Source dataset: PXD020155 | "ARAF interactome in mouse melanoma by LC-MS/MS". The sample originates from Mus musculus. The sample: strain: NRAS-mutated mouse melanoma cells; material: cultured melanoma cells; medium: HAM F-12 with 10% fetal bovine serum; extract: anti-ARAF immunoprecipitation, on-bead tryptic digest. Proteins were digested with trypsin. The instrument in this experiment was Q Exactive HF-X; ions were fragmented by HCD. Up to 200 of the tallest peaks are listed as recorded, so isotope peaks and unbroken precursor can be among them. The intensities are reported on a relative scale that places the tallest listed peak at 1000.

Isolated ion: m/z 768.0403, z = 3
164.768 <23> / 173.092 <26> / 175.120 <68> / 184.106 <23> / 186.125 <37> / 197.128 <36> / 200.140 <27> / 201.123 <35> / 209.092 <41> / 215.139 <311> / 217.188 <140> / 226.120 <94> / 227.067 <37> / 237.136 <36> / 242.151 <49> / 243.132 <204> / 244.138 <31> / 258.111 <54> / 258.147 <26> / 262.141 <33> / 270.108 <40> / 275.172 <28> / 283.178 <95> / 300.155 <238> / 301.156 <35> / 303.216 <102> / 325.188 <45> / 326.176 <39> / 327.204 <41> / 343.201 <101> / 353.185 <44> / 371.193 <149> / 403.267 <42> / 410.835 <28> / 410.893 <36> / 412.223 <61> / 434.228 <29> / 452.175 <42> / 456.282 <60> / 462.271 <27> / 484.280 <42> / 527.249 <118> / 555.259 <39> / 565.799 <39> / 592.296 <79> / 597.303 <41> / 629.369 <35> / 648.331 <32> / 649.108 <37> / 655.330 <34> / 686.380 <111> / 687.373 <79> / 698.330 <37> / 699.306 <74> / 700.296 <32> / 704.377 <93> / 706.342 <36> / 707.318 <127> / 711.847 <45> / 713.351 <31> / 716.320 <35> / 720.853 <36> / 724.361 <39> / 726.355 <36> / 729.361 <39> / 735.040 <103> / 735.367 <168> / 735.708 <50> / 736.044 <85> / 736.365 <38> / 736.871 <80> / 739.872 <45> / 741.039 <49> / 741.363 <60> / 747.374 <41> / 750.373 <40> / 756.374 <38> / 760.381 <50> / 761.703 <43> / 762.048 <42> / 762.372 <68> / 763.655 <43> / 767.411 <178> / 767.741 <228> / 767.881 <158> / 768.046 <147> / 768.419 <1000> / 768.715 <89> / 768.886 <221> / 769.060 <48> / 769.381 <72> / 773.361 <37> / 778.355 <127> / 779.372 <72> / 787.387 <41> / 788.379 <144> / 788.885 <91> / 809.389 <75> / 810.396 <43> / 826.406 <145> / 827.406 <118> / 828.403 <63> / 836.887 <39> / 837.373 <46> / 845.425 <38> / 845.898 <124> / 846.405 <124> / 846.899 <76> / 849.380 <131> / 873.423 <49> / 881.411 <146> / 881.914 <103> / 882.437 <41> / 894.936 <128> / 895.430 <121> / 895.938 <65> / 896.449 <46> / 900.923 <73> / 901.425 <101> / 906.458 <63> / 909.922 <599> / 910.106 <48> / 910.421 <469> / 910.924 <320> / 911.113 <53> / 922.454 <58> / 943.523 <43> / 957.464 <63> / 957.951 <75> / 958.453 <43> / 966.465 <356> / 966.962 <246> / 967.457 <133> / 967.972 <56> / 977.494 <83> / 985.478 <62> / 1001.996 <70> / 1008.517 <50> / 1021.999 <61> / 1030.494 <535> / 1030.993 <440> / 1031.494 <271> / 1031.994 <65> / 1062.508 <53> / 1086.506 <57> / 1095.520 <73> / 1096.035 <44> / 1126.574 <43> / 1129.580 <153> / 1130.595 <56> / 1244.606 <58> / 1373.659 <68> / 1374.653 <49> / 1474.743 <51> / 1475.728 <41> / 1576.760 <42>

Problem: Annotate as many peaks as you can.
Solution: {"275.172": "y2 +QK", "403.267": "y3 +K", "629.369": "y5 +PE", "686.380": "y6 +G", "943.523": "y8 +EK", "1129.580": "y10 +GE", "1244.606": "y11 +D", "1373.659": "y12 +E", "788.379": "y14^2 +TT", "845.898": "y15^2 +D", "881.411": "y16^2 +A", "909.922": "y17^2 +G", "966.465": "y18^2 +L", "1001.996": "y19^2 +A", "1030.494": "y20^2 +G", "243.132": "b2 +LE", "300.155": "b3 +G", "371.193": "b4 +A", "484.280": "b5 +L", "837.373": "b17^2", "258.147": "y2-NH3", "779.372": "y14-H2O^2", "836.887": "y15-H2O^2", "900.923": "y17-H2O^2", "957.464": "y18-H2O^2", "957.951": "y18-NH3^2", "1086.506": "y21-NH3^2", "353.185": "b4-H2O", "215.139": "a2", "343.201": "a4", "456.282": "a5", "762.048": "precursor-H2O^3", "762.372": "precursor-NH3^3", "768.046": "precursor^3", "186.125": "int KG", "242.151": "int GAL", "258.111": "int EGA", "283.178": "int KGP", "412.223": "int EKGP", "244.138": "b2 M+1", "301.156": "b3 M+1", "788.885": "y14^2 M+1", "846.405": "y15^2 M+1", "846.899": "y15^2 M+2", "881.914": "y16^2 M+1", "901.425": "y17-H2O^2 M+1", "910.421": "y17^2 M+1", "910.924": "y17^2 M+2", "958.453": "y18-NH3^2 M+1", "966.962": "y18^2 M+1", "967.457": "y18^2 M+2", "1030.993": "y20^2 M+1", "1031.494": "y20^2 M+2", "1031.994": "y20^2 M+3", "1374.653": "y12 M+1"}

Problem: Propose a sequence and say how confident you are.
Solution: LEGALGADTTEDGEEKGPEKQK
Estimated confidence: firm